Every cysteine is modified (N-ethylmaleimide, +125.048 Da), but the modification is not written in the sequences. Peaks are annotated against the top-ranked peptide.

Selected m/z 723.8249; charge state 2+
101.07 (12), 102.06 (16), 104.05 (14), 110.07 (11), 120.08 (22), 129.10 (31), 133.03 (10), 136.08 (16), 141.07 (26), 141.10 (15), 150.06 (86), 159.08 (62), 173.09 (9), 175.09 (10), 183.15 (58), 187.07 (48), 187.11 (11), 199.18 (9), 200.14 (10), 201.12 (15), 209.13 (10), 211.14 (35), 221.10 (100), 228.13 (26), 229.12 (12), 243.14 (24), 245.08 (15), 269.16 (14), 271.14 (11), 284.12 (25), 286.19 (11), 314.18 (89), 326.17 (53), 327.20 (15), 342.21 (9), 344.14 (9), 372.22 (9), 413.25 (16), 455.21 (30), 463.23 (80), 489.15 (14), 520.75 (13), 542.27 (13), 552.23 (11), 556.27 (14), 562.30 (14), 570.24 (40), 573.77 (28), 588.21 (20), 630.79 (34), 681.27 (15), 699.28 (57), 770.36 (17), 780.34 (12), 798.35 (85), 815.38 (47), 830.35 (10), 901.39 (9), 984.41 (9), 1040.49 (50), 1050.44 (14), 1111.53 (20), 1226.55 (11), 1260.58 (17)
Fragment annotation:
* 150.06 = y1 +M
* 221.10 = y2 +A
* 463.23 = y3 +K[GG]
* 562.30 = y4 +V
* 1050.44 = y8
* 1260.58 = y10 +PL
* 630.79 = y10^2+
* 187.07 = b2 +GE
* 284.12 = b3 +P
* 984.41 = b9
* 1226.55 = b10 +K[GG]
* 159.08 = a2
* 326.17 = internal PLD
* 344.14 = internal DEV
* 413.25 = internal VK[GG]A
* 455.21 = internal EPLD
* 489.15 = internal DEDE
* 570.24 = internal PLDED
* 699.28 = internal PLDEDE
* 102.06 = imm(E)
* 104.05 = imm(M)
First choice: GEPLDEDEVK[GG]AM, probability 99%
Elemental formula: C59H95N15O25S; Calculated mass: 1445.6344 Da; Explained intensity: 45%; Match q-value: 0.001; Measured neutral mass: 1445.635 Da; Specificity: one end was not made by the enzyme; Order not shown by the fragments: G1-E2, D5-E8

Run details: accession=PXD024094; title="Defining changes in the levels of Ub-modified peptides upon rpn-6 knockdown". Sample organism: Caenorhabditis elegans. Sample conditions: material: whole worms; genotype: wild type; time: day 5 of adulthood; extract: diGly (K-ε-GG) peptide enrichment; treatment: vector RNAi (control). Enzyme used for proteolysis: trypsin. Tandem mass spectra were obtained on Q Exactive HF by means of HCD fragmentation.